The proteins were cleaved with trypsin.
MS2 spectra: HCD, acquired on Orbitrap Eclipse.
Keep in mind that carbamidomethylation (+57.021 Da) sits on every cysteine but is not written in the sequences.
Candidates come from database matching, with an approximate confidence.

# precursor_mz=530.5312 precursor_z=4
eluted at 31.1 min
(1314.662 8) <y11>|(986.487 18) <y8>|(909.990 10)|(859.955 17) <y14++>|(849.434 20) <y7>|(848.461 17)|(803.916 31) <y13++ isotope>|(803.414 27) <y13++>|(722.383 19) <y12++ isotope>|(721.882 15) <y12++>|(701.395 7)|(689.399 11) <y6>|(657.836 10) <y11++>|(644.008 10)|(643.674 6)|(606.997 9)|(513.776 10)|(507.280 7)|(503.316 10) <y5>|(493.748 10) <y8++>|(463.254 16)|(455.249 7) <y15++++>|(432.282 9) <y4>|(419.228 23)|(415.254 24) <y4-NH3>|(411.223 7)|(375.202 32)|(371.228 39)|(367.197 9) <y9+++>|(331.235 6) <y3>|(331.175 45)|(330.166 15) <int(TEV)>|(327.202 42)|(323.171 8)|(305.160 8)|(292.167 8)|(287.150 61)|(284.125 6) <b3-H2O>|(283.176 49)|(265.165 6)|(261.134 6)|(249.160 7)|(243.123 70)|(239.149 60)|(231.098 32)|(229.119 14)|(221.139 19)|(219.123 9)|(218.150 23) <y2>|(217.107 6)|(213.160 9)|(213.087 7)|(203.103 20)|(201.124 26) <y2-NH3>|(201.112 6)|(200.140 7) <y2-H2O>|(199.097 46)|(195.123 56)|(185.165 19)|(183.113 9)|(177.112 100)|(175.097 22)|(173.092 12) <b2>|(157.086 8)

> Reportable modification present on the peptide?
No, nothing to report.

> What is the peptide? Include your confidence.
ATEVIYKNTLHCWATIAK (99%)